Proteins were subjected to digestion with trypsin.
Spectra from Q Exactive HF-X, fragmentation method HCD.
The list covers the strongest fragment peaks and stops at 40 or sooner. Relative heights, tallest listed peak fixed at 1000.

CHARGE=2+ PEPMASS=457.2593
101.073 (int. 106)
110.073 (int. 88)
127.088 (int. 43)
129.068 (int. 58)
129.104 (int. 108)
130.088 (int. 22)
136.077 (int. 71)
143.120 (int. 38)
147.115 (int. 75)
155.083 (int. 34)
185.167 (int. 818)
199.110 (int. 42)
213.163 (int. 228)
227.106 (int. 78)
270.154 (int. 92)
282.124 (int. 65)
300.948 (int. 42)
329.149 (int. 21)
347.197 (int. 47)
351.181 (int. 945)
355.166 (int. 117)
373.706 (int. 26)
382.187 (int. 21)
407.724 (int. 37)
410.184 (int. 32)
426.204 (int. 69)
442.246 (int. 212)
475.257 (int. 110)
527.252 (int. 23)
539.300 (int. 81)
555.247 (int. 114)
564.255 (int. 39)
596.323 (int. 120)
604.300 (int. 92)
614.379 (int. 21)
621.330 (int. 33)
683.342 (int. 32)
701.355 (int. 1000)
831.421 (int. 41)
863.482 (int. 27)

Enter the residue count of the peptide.
The peptide has 8 residues.

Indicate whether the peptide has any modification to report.
No, none.

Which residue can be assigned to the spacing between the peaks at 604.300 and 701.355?
The gap amounts to 97.055; the matching residue is proline (P) at residue mass 97.053.

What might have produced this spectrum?
VLPEQAEK
P(correct): 0.99
Alternative assignments: nothing close

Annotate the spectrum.
ion	m/z
Q immonium	101.07
y1-18	129.10
y1-17	130.09
y1	147.12
a2	185.17
int PE-28	199.11
b2	213.16
int PE	227.11
int EQA	329.15
y3	347.20
y6^2+	351.18
int PEQ	355.17
y7^2+	407.72
int PEQA	426.20
y4	475.26
int PEQAE	555.25
y5	604.30
b6-17	621.33
y6-18	683.34
y6	701.36